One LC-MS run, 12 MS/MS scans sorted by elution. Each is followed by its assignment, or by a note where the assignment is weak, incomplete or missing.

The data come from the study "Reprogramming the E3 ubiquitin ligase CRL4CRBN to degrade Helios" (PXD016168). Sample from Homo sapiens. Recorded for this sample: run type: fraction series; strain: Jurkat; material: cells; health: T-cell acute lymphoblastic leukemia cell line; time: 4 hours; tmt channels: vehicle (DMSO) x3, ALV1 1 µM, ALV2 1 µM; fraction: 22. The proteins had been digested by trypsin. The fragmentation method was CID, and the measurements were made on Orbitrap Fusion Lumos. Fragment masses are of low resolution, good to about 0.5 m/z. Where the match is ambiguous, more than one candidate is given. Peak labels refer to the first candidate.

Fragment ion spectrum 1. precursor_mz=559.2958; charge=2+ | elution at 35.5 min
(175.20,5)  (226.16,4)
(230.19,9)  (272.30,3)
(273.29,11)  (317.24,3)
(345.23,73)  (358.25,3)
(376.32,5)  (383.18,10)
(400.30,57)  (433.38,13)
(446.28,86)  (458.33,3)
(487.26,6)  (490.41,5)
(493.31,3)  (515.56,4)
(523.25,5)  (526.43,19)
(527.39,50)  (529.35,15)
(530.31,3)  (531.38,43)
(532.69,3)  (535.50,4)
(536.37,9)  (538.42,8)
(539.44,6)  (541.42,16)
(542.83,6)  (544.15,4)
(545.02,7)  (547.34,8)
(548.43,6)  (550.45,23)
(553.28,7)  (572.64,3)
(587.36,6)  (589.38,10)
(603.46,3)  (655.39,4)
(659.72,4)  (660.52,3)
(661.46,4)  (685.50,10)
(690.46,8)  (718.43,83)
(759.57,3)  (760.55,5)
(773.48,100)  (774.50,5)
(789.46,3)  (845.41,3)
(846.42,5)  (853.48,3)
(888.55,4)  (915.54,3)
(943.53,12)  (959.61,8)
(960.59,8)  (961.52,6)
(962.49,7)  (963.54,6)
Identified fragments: 175.20 y(1), 400.30 y(3), 529.35 y(4), 773.48 y(6), 345.23 b(1), 589.38 b(3), 718.43 b(4), 943.53 b(6), 383.18 y(3)-NH3, 317.24 a(1), 690.46 a(4), 915.54 a(6), 550.45 prec-H2O++, 530.31 y(4) isotope, 774.50 y(6) isotope
Possible sequences: {"[TMT6plex]-DPFEPQR": 0.75}

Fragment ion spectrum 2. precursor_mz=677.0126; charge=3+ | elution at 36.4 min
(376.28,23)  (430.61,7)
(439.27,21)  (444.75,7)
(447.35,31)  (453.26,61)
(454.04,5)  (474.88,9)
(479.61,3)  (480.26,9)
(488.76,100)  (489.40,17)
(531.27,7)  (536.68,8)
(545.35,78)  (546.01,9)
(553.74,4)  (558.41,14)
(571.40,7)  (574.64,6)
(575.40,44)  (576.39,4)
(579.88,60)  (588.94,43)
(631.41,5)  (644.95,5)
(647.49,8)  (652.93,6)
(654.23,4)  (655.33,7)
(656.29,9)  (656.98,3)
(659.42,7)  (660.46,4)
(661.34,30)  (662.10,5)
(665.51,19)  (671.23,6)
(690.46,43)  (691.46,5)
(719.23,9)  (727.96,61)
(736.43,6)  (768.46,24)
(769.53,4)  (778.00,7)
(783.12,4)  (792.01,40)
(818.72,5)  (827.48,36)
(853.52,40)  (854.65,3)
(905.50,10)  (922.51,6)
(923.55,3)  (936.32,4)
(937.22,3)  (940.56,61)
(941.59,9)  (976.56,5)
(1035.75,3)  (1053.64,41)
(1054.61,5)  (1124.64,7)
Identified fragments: 376.28 y(1), 447.35 y(2), 575.40 y(3), 690.46 y(4), 853.52 y(5), 940.56 y(6), 1053.64 y(7), 1124.64 y(8), 631.41 y(9)++, 768.46 b(4), 905.50 b(5), 453.26 b(5)++, 976.56 b(6), 488.76 b(6)++, 545.35 b(7)++, 588.94 b(8)++, 727.96 b(10)++, 792.01 b(11)++, 827.48 b(12)++, 558.41 y(3)-NH3, 922.51 y(6)-H2O, 579.88 b(8)-H2O++, 661.34 b(9)-H2O++, 719.23 b(10)-H2O++ or b(10)-NH3++, 576.39 y(3) isotope, 691.46 y(4) isotope, 769.53 b(4) isotope, 854.65 y(5) isotope, 941.59 y(6) isotope, 1054.61 y(7) isotope
Possible sequences: {"[TMT6plex]-C[Carbamidomethyl]YTNHALSYDQAK[TMT6plex]": 0.99}
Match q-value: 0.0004; From protein: Nuclease EXOG, mitochondrial (EXOG, Q9Y2C4)

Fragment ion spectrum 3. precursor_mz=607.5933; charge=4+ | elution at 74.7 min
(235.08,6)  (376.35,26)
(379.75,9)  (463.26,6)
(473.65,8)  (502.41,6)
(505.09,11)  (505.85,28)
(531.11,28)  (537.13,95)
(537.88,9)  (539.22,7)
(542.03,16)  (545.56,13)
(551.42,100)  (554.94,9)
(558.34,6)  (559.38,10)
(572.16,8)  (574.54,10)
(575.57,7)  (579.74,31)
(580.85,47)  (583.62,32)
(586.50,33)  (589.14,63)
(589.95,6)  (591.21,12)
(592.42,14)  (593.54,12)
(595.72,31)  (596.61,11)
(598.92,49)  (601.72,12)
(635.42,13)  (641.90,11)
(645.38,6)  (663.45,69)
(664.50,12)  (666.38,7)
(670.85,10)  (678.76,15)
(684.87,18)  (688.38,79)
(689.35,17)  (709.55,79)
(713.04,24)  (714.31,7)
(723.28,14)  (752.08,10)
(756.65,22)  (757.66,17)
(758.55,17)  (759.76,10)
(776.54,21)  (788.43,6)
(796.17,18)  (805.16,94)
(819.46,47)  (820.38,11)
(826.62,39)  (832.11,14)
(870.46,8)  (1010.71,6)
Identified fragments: 376.35 y(1), 663.45 y(4), 776.54 y(5), 1010.71 y(7), 505.85 y(7)++, 713.04 y(9)++, 756.65 y(10)++, 805.16 y(11)++, 537.13 y(11)+++, 870.46 y(12)++, 580.85 y(12)+++, 559.38 b(3), 688.38 b(4), 819.46 b(5), 502.41 b(7)++, 709.55 b(9)++, 826.62 b(11)++, 551.42 b(11)+++, 589.14 b(12)+++, 645.38 y(4)-H2O, 796.17 y(11)-H2O++, 664.50 y(4) isotope, 689.35 b(4) isotope, 820.38 b(5) isotope
Possible sequences: {"[TMT6plex]-ESIEMPSGK[TMT6plex]PHLGTEK[TMT6plex]": 0.99}
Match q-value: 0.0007; From protein: CCR4-NOT transcription complex subunit 6 (CNOT6, Q9ULM6)

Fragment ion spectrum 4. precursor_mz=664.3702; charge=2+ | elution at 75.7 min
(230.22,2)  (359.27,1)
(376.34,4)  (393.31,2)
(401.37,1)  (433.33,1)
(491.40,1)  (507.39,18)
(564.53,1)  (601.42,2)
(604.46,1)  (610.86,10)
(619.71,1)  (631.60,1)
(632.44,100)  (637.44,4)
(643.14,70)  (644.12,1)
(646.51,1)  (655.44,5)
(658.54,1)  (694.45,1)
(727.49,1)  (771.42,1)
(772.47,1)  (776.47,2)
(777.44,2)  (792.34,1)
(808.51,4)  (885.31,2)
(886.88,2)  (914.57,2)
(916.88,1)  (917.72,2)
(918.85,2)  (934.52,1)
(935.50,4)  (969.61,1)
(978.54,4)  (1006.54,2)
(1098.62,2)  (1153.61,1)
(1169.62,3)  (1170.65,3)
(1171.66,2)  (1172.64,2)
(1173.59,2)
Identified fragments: 376.34 y(1), 601.42 b(3), 935.50 b(6)-NH3, 655.44 prec-H2O++
Possible sequences: {"[TMT6plex]-ELEM[Oxidation]FGK[TMT6plex]": 0.90}
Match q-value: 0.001; From protein: Inactive tyrosine-protein kinase 7 (PTK7, Q13308)

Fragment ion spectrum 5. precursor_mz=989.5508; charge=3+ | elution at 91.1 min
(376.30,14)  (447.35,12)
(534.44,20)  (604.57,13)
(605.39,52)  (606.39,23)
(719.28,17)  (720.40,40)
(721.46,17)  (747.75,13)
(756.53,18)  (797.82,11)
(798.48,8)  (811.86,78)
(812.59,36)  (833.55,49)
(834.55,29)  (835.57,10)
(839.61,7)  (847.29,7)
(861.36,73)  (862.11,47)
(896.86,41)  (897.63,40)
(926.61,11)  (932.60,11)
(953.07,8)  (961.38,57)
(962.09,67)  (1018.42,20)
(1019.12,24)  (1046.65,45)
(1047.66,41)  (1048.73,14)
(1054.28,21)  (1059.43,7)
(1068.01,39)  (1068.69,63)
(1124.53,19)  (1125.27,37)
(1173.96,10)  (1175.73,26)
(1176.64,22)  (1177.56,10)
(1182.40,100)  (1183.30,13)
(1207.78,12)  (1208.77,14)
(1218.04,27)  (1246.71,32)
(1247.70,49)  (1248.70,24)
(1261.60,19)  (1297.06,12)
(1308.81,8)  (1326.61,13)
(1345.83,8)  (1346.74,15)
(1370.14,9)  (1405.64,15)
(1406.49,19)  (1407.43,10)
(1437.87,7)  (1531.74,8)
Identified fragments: 376.30 y(1), 447.35 y(2), 534.44 y(3), 605.39 y(4), 720.40 y(5), 833.55 y(6), 932.60 y(7), 1046.65 y(9), 1175.73 y(10), 1246.71 y(11), 1345.83 y(12), 926.61 b(7), 1207.78 b(10), 604.57 b(10)++, 1308.81 b(11), 719.28 b(12)++, 747.75 b(13)++, 811.86 b(14)++, 861.36 b(15)++, 896.86 b(16)++, 961.38 b(17)++, 1018.42 b(19)++, 1068.01 b(20)++, 1124.53 b(21)++, 606.39 y(4) isotope, 721.46 y(5) isotope, 834.55 y(6) isotope, 1176.64 y(10) isotope
Possible sequences: {"[TMT6plex]-SPRPTSAPAITQGQVAEGGVLDASAK[TMT6plex]": 0.99}
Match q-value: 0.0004; From protein: Protein 4.1 (EPB41, P11171)

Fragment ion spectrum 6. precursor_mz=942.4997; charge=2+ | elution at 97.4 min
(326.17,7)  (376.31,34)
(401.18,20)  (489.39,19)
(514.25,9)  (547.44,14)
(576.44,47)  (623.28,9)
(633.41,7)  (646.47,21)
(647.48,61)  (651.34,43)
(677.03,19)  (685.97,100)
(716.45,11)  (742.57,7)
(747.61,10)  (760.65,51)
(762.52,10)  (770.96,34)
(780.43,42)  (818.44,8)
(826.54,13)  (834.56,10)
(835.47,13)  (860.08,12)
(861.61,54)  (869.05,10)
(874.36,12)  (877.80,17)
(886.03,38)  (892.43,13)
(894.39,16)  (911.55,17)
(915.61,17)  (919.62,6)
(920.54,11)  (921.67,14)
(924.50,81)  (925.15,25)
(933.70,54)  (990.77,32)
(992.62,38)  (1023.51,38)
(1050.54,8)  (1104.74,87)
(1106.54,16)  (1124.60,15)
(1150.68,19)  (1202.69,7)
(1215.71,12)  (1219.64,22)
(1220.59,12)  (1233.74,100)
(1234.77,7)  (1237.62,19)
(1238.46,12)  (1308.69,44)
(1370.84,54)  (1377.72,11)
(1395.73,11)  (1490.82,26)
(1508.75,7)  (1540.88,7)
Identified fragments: 376.31 y(1), 489.39 y(2), 576.44 y(3), 647.48 y(4), 760.65 y(5), 861.61 y(6), 990.77 y(7), 1104.74 y(8), 1233.74 y(9), 1370.84 y(10), 685.97 y(10)++, 1540.88 y(12), 770.96 y(12)++, 835.47 y(13)++, 886.03 y(14)++, 401.18 b(4), 514.25 b(5), 651.34 b(6), 780.43 b(7), 894.39 b(8), 1023.51 b(9), 1124.60 b(10), 1237.62 b(11), 1308.69 b(12), 1395.73 b(13), 1508.75 b(14), 1215.71 y(9)-H2O, 677.03 y(10)-H2O++, 826.54 y(13)-H2O++, 326.17 b(3)-H2O, 633.41 b(6)-H2O, 1106.54 b(10)-H2O, 1219.64 b(11)-H2O, 1377.72 b(13)-H2O, 1490.82 b(14)-H2O, 623.28 a(6), 933.70 prec-H2O++, 1234.77 y(9) isotope, 1238.46 b(11) isotope
Possible sequences: {"[Acetyl]-ATEGLHENETLASLK[TMT6plex]": 0.99}
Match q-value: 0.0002; From protein: Guanine nucleotide-binding protein subunit beta-5 (GNB5, O14775)

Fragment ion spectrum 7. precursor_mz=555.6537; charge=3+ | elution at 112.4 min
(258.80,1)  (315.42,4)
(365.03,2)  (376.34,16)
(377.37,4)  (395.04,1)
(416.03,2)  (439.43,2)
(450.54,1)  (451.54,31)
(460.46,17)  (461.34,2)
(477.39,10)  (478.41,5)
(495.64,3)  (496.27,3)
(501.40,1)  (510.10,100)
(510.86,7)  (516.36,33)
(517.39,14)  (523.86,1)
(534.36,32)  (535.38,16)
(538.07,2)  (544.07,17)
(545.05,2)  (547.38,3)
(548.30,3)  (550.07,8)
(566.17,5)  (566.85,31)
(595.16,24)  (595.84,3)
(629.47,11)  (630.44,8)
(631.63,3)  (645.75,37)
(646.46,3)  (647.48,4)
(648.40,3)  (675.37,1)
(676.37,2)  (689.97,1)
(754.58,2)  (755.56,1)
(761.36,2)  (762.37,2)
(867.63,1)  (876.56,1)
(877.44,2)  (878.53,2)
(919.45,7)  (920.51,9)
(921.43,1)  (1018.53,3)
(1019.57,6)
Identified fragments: 376.34 y(1), 477.39 y(2), 534.36 y(3), 647.48 y(4), 919.45 b(7), 460.46 b(7)++, 1018.53 b(8), 510.10 b(8)++, 595.16 b(10)++, 645.75 b(11)++, 516.36 y(3)-H2O, 629.47 y(4)-H2O, 451.54 b(7)-H2O++, 550.07 prec-H2O+++, 377.37 y(1) isotope
Possible sequences: {"[TMT6plex]-DSTDISAVLGTK[TMT6plex]": 0.99}
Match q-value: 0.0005; From protein: Transforming acidic coiled-coil-containing protein 1 (TACC1, O75410)

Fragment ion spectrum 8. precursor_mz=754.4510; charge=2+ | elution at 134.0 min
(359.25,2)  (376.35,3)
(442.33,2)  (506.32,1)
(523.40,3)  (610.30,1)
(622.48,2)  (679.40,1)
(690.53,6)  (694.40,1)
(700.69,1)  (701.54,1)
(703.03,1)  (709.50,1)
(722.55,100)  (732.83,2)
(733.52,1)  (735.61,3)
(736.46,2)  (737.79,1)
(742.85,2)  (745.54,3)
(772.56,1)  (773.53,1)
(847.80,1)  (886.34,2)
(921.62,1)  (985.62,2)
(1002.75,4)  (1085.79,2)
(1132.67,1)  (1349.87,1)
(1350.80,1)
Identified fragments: 376.35 y(1), 523.40 y(2), 622.48 y(3), 735.61 y(4), 1002.75 y(7)
Possible sequences: {"[TMT6plex]-EM[Oxidation]PAVLVFK[TMT6plex]": 0.90}
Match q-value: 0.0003; From protein: Protein disulfide-isomerase TMX3 (TMX3, Q96JJ7)

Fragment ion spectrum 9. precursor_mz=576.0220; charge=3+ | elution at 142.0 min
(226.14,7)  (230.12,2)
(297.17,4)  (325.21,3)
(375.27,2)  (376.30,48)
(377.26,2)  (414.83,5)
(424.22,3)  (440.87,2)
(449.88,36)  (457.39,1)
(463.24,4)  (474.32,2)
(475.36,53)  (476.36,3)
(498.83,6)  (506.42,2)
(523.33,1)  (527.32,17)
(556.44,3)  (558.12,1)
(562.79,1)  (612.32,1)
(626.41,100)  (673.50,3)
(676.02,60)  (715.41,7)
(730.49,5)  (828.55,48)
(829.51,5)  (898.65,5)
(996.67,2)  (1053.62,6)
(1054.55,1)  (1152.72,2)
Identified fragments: 376.30 y(1), 475.36 y(2), 673.50 y(4), 730.49 y(5), 898.65 y(7), 449.88 y(7)++, 715.41 b(5), 828.55 b(6), 414.83 b(6)++, 463.24 b(7)++, 996.67 b(8), 498.83 b(8)++, 1053.62 b(9), 527.32 b(9)++, 1152.72 b(10), 626.41 b(11)++, 676.02 b(12)++, 377.26 y(1) isotope, 476.36 y(2) isotope, 829.51 b(6) isotope, 1054.55 b(9) isotope
Possible sequences: {"[TMT6plex]-DGDVVLPAGVVVK[TMT6plex]": 0.99}
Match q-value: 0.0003; From protein: Smad nuclear-interacting protein 1 (SNIP1, Q8TAD8)

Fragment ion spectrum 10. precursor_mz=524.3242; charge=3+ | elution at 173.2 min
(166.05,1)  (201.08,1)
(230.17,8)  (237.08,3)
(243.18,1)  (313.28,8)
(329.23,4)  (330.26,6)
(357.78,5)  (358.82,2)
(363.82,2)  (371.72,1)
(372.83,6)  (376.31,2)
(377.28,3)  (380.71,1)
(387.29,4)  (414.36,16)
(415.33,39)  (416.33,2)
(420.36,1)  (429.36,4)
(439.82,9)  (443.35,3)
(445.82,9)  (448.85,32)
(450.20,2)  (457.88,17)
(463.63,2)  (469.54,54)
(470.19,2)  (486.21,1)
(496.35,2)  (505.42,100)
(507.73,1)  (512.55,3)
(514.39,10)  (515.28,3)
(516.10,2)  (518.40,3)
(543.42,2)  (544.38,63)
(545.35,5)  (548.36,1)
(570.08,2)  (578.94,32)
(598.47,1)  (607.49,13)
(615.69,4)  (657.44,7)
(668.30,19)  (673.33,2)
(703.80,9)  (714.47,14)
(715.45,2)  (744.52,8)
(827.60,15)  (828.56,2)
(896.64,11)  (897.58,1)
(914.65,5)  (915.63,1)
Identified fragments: 544.38 y(3), 657.44 y(4), 329.23 y(4)++, 744.52 y(5), 372.83 y(5)++, 714.47 b(4), 357.78 b(4)++, 827.60 b(5), 414.36 b(5)++, 914.65 b(6), 457.88 b(6)++, 514.39 b(7)++, 896.64 b(6)-H2O, 505.42 b(7)-H2O++, 518.40 prec-H2O+++, 545.35 y(3) isotope, 715.45 b(4) isotope, 828.56 b(5) isotope, 915.63 b(6) isotope
Possible sequences: {"[Acetyl]-ADK[TMT6plex]QISLPAK[TMT6plex]": 0.98}
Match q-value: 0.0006; From protein: Mitochondrial glutamate carrier 1 (SLC25A22, Q9H936)

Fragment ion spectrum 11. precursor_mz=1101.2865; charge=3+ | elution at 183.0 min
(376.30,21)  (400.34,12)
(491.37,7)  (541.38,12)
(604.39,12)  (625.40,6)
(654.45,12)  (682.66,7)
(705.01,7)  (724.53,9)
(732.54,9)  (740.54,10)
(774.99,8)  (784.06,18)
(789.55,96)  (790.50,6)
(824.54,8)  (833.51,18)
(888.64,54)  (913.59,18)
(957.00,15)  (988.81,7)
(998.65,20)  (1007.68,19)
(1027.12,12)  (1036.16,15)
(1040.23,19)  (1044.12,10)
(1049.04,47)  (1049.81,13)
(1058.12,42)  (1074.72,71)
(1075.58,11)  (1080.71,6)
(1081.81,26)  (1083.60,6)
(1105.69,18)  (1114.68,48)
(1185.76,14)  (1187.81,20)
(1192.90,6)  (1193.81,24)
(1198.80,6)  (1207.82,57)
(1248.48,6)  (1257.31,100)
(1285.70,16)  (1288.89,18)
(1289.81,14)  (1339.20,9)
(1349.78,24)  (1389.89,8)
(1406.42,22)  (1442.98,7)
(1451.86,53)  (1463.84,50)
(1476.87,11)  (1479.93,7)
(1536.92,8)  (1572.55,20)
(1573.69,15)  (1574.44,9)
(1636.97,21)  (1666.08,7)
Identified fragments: 376.30 y(1), 491.37 y(2), 604.39 y(3), 732.54 y(4), 789.55 y(5), 888.64 y(6), 1074.72 y(7), 1187.81 y(8), 1288.89 y(9), 1389.89 y(10), 1476.87 y(11), 1636.97 y(12), 1339.20 y(20)++, 1451.86 y(22)++, 400.34 b(2), 625.40 b(4), 724.53 b(5), 1081.81 b(6), 541.38 b(6)++, 654.45 b(8)++, 705.01 b(9)++, 1479.93 b(10), 740.54 b(10)++, 784.06 b(11)++, 1666.08 b(12), 833.51 b(12)++, 913.59 b(13)++, 957.00 b(14)++, 1007.68 b(15)++, 1058.12 b(16)++, 1114.68 b(17)++, 1207.82 b(18)++, 1257.31 b(19)++, 1285.70 b(20)++, 1349.78 b(21)++, 1406.42 b(22)++, 1463.84 b(23)++, 1442.98 y(22)-H2O++, 824.54 b(12)-H2O++, 1105.69 b(17)-H2O++, 1198.80 b(18)-H2O++, 1248.48 b(19)-H2O++, 790.50 y(5) isotope, 1075.58 y(7) isotope
Possible sequences: {"[TMT6plex]-GLPQVK[TMT6plex]PETASVC[Carbamidomethyl]STTLWVGQLDK[TMT6plex]": 0.99}
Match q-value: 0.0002; From protein: SR-related and CTD-associated factor 4 (SCAF4, O95104)

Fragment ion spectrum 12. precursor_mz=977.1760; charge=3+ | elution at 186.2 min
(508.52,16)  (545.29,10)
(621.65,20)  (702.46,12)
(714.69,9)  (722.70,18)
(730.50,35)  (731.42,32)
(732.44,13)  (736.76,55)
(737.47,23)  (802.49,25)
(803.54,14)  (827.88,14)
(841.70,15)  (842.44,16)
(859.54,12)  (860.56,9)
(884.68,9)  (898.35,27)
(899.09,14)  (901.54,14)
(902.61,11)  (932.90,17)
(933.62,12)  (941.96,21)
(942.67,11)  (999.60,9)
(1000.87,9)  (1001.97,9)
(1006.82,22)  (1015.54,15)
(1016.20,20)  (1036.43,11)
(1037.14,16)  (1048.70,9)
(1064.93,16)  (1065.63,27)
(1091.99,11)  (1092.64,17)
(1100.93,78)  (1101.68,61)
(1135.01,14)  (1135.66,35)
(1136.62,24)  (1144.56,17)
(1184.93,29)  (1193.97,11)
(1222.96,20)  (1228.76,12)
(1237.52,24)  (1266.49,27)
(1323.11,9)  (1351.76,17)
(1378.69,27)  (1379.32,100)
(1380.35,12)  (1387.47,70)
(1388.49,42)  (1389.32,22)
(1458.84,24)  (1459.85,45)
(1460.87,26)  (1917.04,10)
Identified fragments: 545.29 y(5), 731.42 y(7), 802.49 y(8), 901.54 y(9), 1048.70 y(10), 1135.66 y(11), 1458.84 y(14), 1036.43 y(19)++, 1100.93 y(20)++, 1193.97 y(22)++, 730.50 b(6), 859.54 b(7), 508.52 b(8)++, 621.65 b(10)++, 736.76 b(12)++, 841.70 b(14)++, 898.35 b(15)++, 941.96 b(16)++, 1064.93 b(18)++, 1378.69 b(25)++, 702.46 a(6), 732.44 y(7) isotope, 803.54 y(8) isotope, 1136.62 y(11) isotope
Possible sequences: {"[TMT6plex]-GLSGGEERPETEPLLSFVASVSPADR": 0.99}
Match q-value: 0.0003; From protein: Speckle targeted PIP5K1A-regulated poly(A) polymerase (TUT1, Q9H6E5)